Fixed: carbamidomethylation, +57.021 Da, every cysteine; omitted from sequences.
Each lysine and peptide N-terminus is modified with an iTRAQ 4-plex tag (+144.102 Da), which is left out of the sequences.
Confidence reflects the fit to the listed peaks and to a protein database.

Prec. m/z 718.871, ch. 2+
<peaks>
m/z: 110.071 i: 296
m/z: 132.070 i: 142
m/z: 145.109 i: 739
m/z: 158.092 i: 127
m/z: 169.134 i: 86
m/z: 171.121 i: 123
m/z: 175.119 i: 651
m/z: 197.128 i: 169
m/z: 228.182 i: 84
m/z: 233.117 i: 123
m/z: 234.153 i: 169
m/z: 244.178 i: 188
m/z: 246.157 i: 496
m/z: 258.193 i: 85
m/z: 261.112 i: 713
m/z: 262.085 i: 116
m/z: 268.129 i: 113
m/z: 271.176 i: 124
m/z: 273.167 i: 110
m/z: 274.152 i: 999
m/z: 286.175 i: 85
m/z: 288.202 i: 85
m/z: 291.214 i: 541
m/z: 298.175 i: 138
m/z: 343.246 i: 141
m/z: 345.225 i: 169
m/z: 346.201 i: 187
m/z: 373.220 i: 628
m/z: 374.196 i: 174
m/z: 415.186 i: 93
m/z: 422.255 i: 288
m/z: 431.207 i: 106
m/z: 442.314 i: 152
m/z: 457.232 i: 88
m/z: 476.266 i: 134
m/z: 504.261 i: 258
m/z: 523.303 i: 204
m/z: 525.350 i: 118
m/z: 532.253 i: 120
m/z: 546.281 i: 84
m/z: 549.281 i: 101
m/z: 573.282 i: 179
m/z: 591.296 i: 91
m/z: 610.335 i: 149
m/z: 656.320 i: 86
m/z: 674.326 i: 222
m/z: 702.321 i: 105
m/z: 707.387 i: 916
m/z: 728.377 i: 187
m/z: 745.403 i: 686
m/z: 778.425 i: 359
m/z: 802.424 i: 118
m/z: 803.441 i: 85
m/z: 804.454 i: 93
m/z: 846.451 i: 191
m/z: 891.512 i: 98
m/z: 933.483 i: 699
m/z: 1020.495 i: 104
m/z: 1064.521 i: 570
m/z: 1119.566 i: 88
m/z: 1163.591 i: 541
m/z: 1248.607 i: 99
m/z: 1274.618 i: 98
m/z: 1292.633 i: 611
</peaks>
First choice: EVMSTPVTCLR
Match probability: 99%
Modifications: only the fixed ones; Calculated mass: 1435.7285 Da; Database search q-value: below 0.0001; Protein match: H(+)/Cl(-) exchange transporter 7 (Clcn7, O70496); Precursor neutral mass: 1435.727 Da
Annotated peaks: 145.11 cleaved tag, 158.09 y1-NH3, 169.13 internal PV-CO, 175.12 y1, 197.13 internal PV, 246.16 a1, 262.09 internal TC, 271.18 y2-NH3, 274.15 b1, 288.20 y2, 298.18 internal TPV, 345.23 a2, 373.22 b2, 431.21 y3-NH3, 476.27 a3, 504.26 b3, 532.25 y4-NH3, 549.28 y4, 573.28 b4-H2O, 591.30 b4, 674.33 b5-H2O, 728.38 y6-NH3, 745.40 y6, 846.45 y7, 933.48 y8, 1064.52 y9, 1163.59 y10

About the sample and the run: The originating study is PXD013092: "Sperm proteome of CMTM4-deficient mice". Species: Mus musculus. Sample details: material: sperm; itraq mix: Cmtm4 knockout and wild type. Proteins were digested with trypsin. Data were collected on Q Exactive.